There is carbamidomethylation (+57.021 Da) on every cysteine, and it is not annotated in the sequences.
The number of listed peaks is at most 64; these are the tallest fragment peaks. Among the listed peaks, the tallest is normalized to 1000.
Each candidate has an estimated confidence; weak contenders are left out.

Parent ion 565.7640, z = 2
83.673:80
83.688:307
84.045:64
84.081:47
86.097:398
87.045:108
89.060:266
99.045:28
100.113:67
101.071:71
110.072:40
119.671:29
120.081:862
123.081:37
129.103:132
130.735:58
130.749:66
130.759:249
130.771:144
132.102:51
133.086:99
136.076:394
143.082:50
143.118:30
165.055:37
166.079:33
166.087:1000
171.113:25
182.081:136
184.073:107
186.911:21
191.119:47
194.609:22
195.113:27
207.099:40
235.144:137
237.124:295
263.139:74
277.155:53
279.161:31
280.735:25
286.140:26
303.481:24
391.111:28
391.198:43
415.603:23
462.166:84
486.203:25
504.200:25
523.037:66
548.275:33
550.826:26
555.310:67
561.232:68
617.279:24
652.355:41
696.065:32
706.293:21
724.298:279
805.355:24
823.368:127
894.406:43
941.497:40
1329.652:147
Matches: {"YVQSMDVAAF": "99%"}
PTMs: none
Cleavages seen: 6 of 9
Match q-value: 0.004
Order taken from the database: Y1-V2, S4-D6
Explained peaks:
y1+ 166.09
y2+ 237.12
b2+ 263.14
b3+ 391.20
b6+ 724.30
b7+ 823.37
b8+ 894.41
b6-H2O+ 706.29
b7-H2O+ 805.36
a2+ 235.14
internal-AA 143.08
internal-VA-CO 143.12
internal-VA 171.11
internal-DVA 286.14
internal-QSMD 462.17
immonium Q-NH3 84.05
immonium Q 101.07
immonium F 120.08
immonium Y 136.08

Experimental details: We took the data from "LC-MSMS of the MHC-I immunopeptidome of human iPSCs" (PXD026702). The origin of the sample is Homo sapiens. The study profiles MHC class I-presented peptides of human induced pluripotent stem cells to find pluripotency-associated peptides that could serve as shared tumor-specific antigens. Three iPSC lines were analysed either untreated or after interferon gamma treatment to raise MHC-I levels, each in two technical injections. Protease digestion: not performed. The instrument used was Q Exactive HF.